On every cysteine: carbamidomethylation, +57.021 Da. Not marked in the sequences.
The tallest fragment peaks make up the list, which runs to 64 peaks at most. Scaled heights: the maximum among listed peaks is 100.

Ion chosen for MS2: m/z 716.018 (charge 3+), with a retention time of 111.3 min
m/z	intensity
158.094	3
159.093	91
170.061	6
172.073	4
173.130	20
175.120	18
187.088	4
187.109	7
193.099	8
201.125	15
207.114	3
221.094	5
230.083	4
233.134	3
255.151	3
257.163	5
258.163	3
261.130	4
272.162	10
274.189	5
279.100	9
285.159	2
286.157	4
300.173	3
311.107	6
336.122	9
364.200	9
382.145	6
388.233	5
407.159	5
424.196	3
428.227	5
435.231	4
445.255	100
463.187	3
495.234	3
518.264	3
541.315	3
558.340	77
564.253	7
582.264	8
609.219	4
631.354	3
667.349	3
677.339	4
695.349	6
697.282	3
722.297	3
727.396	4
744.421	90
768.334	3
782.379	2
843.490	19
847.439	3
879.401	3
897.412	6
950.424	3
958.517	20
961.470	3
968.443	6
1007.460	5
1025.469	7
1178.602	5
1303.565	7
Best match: SLAYM[Oxidation]LSDAGYDVWLGNVR (secure)
Calculated monoisotopic mass: 2145.0201 Da | Intensity explained: 94% | Backbone bonds with an ion: 17 of 18 | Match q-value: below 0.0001 | Organism: Bombyx mori | Precursor neutral mass: 2145.032 Da
Peak assignments: y4 = 445.255, immonium W = 159.093, y6 = 744.421, y5 = 558.340, y8 = 958.517, a2 = 173.130, y7 = 843.490, y1 = 175.120, b2 = 201.125, b3 = 272.162, y6-NH3 2+ = 364.200, int(YD) = 279.100, int(GYD) = 336.122, int(GY-CO) = 193.099, b5 = 582.264, b5-H2O = 564.253, b10 = 1025.469, b12 = 1303.565, b9 = 968.443, b6 = 695.349, int(AYM[Oxidation]) = 382.145, b8 = 897.412, int(YM[Oxidation]) = 311.107, b10-H2O = 1007.460, y3 = 388.233, y10 = 1178.602, int(GY) = 221.094, int(DAGY) = 407.159, y2-NH3 = 257.163, y2 = 274.189, y4-NH3 = 428.227, int(VW) = 286.157, y6-NH3 = 727.396, int(M[Oxidation]L) = 261.130, int(GN) = 172.073, b6-H2O = 677.339, b4 = 435.231, y1-NH3 = 158.094, int(M[Oxidation]LSD) = 463.187, int(LAYM[Oxidation]) = 495.234, int(WL) = 300.173, int(M[Oxidation]L-CO) = 233.134, b6-CH4SO = 631.354, b10-CH4SO = 961.470, b8-H2O = 879.401, y5-NH3 = 541.315, a6 = 667.349, int(VW-CO) = 258.163, b5-CH4SO = 518.264, int(YM[Oxidation]L) = 424.196, int(LGN) = 285.159, b7 = 782.379

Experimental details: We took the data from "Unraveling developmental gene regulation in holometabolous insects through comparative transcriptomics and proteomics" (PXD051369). The biological source of the sample is Bombyx mori. Conditions of this sample: material: whole animal; time: egg, freshly laid (white); stage: egg. Proteins were digested with trypsin. Tandem mass spectra were obtained on Orbitrap Exploris 480 by means of HCD fragmentation.